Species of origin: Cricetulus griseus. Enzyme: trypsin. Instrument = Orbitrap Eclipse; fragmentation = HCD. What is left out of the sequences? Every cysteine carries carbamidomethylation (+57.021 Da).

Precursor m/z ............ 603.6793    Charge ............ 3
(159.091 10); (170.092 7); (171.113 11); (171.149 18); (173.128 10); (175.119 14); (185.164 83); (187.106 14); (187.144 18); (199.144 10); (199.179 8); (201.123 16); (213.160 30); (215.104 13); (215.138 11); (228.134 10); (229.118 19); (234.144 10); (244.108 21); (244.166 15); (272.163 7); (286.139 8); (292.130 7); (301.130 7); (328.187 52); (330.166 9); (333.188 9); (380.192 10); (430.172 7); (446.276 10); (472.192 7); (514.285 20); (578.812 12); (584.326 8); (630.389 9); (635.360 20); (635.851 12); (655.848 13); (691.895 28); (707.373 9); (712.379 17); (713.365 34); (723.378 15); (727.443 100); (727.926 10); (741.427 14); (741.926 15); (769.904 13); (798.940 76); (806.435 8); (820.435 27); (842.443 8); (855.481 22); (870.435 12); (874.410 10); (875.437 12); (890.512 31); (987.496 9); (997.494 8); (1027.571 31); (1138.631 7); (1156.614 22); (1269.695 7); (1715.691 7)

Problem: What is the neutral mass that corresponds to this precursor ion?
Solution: Subtract 1.00728 from the m/z and multiply the result by 3: 1808.016 Da.

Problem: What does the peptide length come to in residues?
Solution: Residues: 16.

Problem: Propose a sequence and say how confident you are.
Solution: VLDVLLEHYPALITGR
Estimated probability: 99%

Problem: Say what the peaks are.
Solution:
727.443,y7+
185.164,a2+
798.940,y14++
328.187,b3+
890.512,y8+
1027.571,y9+
213.160,b2+
691.895,y12++
1156.614,y10+
855.481,y15++
635.360,y11++
514.285,y9++
229.118,internal LD
187.144,internal IT-CO
201.123,internal LD-CO
741.926,y13++ iso1
187.106,internal DV-CO
175.119,y1+
741.427,y13++
215.104,internal DV
578.812,y10++
215.138,internal IT
446.276,y4+
380.192,internal LEH
630.389,y6+
333.188,y3+
1269.695,y11+
430.172,internal EHY
301.130,internal HY
272.163,internal ITG

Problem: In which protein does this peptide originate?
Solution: Testis expressed gene 10 (Tex10, A0A3L7I311), residues 163 to 178; the same sequence is also encoded elsewhere (other genes: 1).

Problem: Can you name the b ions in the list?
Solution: b2 and b3.